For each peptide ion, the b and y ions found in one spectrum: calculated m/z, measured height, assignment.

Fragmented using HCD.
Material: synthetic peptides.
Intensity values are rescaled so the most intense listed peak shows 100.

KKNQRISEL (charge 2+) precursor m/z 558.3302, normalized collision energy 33
132.102 | 15 "y1"
257.197 | 8 "b2"
371.240 | 5 "b3"
428.262 | 5 "b7(2+)"
492.783 | 24 "b8(2+)"
494.283 | 33 "y8(2+)"
655.400 | 5 "b5"
745.420 | 16 "y6"
859.463 | 100 "y7"
987.558 | 61 "y8"

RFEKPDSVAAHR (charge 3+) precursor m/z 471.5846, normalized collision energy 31
175.119 | 42 "y1"
227.630 | 3 "y4(2+)"
304.177 | 4 "b2"
312.178 | 13 "y2"
329.687 | 4 "b5(2+)"
378.193 | 11 "y7(2+)"
383.215 | 31 "y3"
387.201 | 29 "b6(2+)"
426.720 | 12 "y8(2+)"
430.717 | 10 "b7(2+)"
433.219 | 40 "b3"
454.252 | 100 "y4"
553.320 | 26 "y5"
561.314 | 49 "b4"
628.823 | 4 "y11(2+)"
640.353 | 42 "y6"
755.379 | 28 "y7"
773.394 | 12 "b6"
852.432 | 16 "y8"
1101.569 | 5 "b10"

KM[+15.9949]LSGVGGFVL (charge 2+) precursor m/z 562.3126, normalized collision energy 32
132.102 | 17 "y1"
231.170 | 27 "y2"
276.138 | 1 "b2"
345.186 | 7 "b7(2+)"
373.697 | 8 "b8(2+)"
389.222 | 3 "b3"
447.231 | 2 "b9(2+)"
476.254 | 2 "b4"
496.765 | 1 "b10(2+)"
533.275 | 2 "b5"
632.344 | 10 "b6"
689.365 | 6 "b7"
735.404 | 2 "y8"
746.387 | 62 "b8"
893.455 | 100 "b9"
992.523 | 14 "b10"